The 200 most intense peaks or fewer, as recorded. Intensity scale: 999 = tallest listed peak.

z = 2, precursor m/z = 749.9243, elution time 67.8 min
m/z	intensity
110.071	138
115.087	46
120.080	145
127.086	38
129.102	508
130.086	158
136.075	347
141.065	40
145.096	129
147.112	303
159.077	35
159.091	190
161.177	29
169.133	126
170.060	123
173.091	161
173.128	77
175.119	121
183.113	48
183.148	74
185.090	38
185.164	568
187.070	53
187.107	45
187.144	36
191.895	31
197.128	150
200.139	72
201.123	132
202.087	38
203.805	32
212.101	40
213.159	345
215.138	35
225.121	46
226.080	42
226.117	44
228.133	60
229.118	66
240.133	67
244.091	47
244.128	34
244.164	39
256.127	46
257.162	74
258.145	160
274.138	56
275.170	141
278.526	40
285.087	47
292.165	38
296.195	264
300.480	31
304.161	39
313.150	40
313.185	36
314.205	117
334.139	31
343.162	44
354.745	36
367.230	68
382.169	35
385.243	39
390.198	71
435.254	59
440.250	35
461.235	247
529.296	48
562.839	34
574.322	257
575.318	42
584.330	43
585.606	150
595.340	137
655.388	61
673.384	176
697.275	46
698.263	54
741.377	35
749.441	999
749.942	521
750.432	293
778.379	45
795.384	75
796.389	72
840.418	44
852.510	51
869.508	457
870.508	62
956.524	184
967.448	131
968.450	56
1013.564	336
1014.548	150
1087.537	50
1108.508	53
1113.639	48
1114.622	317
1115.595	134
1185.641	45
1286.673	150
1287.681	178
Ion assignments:
y1-H2O: 129.102
y1-NH3: 130.086
internal TG-H2O: 141.065
internal TA-CO: 145.096
y1: 147.112
internal TG: 159.077
internal PV-CO: 169.133
internal TA: 173.091
internal VT-CO: 173.128
internal VT-H2O: 183.113
internal SP: 185.090
a2: 185.164
internal AD: 187.070
internal PV: 197.128
internal VT: 201.123
b2: 213.159
internal DQ: 244.091
internal TAT-H2O: 256.127
y2-H2O: 257.162
y2-NH3: 258.145
internal TAT: 274.138
y2: 275.170
b3-H2O: 296.195
b3: 314.205
internal TGSP: 343.162
b4-H2O: 367.230
b4: 385.243
y3: 390.198
y8++: 435.254
y4: 461.235
y5: 574.322
y12-H2O++: 584.330
internal PVVLAD: 595.340
y6: 673.384
y8: 869.508
y8 13C: 870.508
y9: 956.524
y10: 1013.564
y11: 1114.622
y12: 1185.641
y13: 1286.673
y13 13C: 1287.681
Sequences that fit:
#1 LVTATGSPVVLADQK, firm
Modifications: none
Precursor mass error: -4.1 ppm
Matched intensity: 54%
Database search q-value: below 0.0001
Protein's organism: Mytilus edulis
Residues whose order the peaks leave open: L1-V2, P8-V9

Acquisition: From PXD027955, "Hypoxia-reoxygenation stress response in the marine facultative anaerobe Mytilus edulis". Organism: Mytilus edulis. Conditions of this sample: material: digestive gland mitochondria; extract: phosphoprotein enrichment; treatment: normoxic control. The protease here was trypsin. Instrument for these spectra: Q Exactive.